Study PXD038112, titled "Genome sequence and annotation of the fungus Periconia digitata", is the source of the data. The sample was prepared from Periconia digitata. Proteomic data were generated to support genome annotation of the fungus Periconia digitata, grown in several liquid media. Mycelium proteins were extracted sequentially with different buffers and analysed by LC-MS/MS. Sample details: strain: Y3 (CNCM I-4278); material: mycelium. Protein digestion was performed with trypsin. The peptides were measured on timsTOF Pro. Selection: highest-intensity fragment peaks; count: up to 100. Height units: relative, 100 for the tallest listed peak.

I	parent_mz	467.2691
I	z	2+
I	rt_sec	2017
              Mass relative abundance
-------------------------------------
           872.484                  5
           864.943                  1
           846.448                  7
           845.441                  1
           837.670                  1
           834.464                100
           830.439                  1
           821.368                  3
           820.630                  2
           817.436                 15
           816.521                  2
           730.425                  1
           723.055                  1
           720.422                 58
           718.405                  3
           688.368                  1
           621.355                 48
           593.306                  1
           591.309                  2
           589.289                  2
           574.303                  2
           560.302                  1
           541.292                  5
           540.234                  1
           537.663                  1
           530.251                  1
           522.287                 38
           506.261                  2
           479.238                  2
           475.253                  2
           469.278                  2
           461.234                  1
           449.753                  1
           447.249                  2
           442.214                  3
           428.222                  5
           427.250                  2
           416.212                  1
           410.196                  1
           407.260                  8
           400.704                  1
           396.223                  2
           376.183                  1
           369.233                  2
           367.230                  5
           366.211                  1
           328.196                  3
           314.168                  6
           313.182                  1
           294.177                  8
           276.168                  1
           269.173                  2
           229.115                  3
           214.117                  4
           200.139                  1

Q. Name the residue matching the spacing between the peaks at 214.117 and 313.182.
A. That is a gap of 99.065, so it matches valine (V) (residue mass 99.068).

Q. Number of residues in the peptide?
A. Number of residues: 8.

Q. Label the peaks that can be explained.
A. 294.18 (y2) | 407.26 (y3) | 522.29 (y4) | 621.36 (y5) | 720.42 (y6) | 834.46 (y7) | 214.12 (b2) | 313.18 (b3) | 276.17 (y2-H2O) | 817.44 (y7-NH3) | 229.12 (int DL) | 314.17 (int VVD) | 376.18 (int DLF) | 427.25 (int VVDL) | 475.25 (int VDLF)

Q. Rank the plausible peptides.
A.
#1 VNVVDLFK | 99%

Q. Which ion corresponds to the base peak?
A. The ion observed at m/z 834.464 is y7. It represents the last 7 residues (NVVDLFK), charge 1+.

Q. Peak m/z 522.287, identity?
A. m/z 522.287 = y4; the last 4 residues (DLFK), charge 1+.